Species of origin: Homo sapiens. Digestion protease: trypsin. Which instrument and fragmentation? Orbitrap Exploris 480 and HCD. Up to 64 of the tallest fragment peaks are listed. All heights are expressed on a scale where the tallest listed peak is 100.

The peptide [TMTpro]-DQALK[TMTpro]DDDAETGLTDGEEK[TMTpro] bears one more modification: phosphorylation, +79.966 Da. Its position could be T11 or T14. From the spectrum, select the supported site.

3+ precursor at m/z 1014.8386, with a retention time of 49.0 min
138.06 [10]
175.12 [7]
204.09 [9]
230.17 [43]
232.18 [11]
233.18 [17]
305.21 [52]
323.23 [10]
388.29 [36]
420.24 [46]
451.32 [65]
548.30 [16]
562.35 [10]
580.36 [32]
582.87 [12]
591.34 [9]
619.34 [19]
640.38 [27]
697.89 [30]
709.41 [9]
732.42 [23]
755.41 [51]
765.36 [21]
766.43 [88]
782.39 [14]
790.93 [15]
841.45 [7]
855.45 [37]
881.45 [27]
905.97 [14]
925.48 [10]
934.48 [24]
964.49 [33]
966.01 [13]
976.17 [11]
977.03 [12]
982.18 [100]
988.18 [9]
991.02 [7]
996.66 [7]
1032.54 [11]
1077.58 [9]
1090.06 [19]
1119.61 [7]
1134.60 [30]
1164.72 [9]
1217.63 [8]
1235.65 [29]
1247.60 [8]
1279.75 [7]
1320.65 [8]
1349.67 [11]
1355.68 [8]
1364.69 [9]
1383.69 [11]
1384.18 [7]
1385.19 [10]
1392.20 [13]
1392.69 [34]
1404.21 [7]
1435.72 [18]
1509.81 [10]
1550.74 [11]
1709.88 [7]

The peptide is [TMTpro]-DQALK[TMTpro]DDDAETGLT[Phospho]DGEEK[TMTpro], with the modification on T14. b11^2 at 905.97, b12^2 at 934.48 and b13^2 at 991.02 can be matched with the modification on T14, but not with it on T11.

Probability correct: 99%
Marked peaks: cleaved tag = 305.21; b1 = 420.24; y1 = 451.32; b2 = 548.30; y2-H2O = 562.35; y2 = 580.36; b5^2 = 582.87; a3 = 591.34; b3 = 619.34; b6^2 = 640.38; b7^2 = 697.89; y3 = 709.41; b4 = 732.42; b8^2 = 755.41; y4 = 766.43; b9^2 = 790.93; b10^2 = 855.45; y5 = 881.45; b11^2 = 905.97; b12-H2O^2 = 925.48; b12^2 = 934.48; y6-H3PO4 = 964.49; prec-H3PO4^3 = 982.18; b13^2 = 991.02; b14-H3PO4^2 = 1032.54; y7-H3PO4 = 1077.58; b15-H3PO4^2 = 1090.06; y8-H3PO4 = 1134.60; b5 = 1164.72; y9-H3PO4 = 1235.65; b18-H3PO4^2 = 1247.60; b6 = 1279.75; y10-H3PO4 = 1364.69; y11-H3PO4 = 1435.72; b8 = 1509.81; y12-H3PO4 = 1550.74; b10 = 1709.88